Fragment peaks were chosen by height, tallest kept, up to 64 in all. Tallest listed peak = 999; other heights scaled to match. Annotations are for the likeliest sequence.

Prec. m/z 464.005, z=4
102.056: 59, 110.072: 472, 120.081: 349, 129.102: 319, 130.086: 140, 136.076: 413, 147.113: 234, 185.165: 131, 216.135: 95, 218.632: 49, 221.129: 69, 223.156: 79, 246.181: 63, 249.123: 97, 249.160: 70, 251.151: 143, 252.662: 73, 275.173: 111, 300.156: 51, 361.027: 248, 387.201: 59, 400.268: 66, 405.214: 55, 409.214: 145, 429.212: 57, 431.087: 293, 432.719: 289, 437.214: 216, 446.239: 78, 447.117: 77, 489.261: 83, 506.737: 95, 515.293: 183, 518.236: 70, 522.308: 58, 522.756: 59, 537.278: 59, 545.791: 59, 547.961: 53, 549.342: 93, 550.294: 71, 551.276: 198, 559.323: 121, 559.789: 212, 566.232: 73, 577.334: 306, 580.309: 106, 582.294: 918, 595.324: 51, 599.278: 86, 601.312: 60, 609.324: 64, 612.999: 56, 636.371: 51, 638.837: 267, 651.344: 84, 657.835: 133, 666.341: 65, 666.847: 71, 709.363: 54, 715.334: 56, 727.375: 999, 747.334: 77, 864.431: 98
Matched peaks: y1 = 147.113, y3 = 400.268, y4 = 515.293, y6 = 727.375, y7 = 864.431, y7^2 = 432.719, y8^2 = 489.261, y10^2 = 582.294, y11^2 = 638.837, b2 = 216.135, b5 = 577.334, b14^3 = 537.278, y1-H2O = 129.102, y1-NH3 = 130.086, y6-H2O = 709.363, b3-NH3 = 300.156, b4-H2O = 446.239, b5-H2O = 559.323, a5 = 549.342, TF-CO internal = 221.129, LH-CO internal = 223.156, TF internal = 249.123, LH internal = 251.151, GELH internal = 437.214, immonium E = 102.056, immonium H = 110.072, immonium F = 120.081
Best match: SKTFIIGELHPDDRPK - confident, 99%
PTMs: none
Formula: C83H133N23O25
Monoisotopic mass: 1851.9843 Da
Bond coverage: 10 of 15
Source protein: Cytochrome b5 (CYB5A, P00167)
Taxon: Homo sapiens
Neutral mass: 1851.991 Da

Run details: Material from Homo sapiens was analysed. Recorded for this sample: method: Q Exactive, LC-MS/MS. Acquired with HCD fragmentation.